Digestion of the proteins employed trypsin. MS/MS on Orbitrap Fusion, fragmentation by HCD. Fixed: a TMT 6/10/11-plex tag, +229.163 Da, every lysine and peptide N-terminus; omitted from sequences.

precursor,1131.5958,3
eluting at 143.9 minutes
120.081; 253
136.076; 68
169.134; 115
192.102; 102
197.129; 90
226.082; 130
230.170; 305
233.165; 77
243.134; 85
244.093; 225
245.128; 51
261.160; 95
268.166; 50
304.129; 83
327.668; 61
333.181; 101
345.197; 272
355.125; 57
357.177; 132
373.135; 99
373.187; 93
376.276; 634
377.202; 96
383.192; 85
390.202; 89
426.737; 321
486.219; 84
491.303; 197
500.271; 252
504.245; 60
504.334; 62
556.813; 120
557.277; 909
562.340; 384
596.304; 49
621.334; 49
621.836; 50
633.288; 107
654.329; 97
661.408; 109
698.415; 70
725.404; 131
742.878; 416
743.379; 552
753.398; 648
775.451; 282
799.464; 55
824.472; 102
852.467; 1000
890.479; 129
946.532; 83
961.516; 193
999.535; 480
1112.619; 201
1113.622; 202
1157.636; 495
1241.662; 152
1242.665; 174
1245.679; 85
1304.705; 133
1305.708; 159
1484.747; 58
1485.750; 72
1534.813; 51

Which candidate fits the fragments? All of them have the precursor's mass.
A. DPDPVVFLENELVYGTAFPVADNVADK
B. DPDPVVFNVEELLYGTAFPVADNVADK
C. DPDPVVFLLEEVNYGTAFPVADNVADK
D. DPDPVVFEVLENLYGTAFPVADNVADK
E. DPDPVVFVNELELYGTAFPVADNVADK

Result: A, DPDPVVFLENELVYGTAFPVADNVADK. For the b and y ions, the match counts are 18 for A, 15 for B, 16 for C, 15 for D and 15 for E.

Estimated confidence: 0.99
Fragment matches: 376.276 y1, 491.303 y2, 562.340 y3, 661.408 y4, 775.451 y5, 890.479 y6, 961.516 y7, 1157.636 y9, 1304.705 y10, 345.197 b1, 557.277 b3, 654.329 b4, 753.398 b5, 852.467 b6, 999.535 b7, 1112.619 b8, 1241.662 b9, 1484.747 b11, 725.404 a5, 824.472 a6, 169.134 int(PV-CO), 197.129 int(PV), 226.082 int(EN-H2O), 233.165 int(FL-CO), 243.134 int(LE), 244.093 int(EN), 245.128 int(FP), 261.160 int(FL), 268.166 int(PVA), 355.125 int(ENE-H2O), 357.177 int(LEN), 373.135 int(ENE), 383.192 int(PVAD), 390.202 int(FLE), 486.219 int(LENE), 504.245 int(FLEN), 596.304 int(PVADNV), 120.081 imm. F, 136.076 imm. Y, 230.170 cleaved tag, 1113.622 b8+i, 1242.665 b9+i, 1305.708 y10+i, 1485.750 b11+i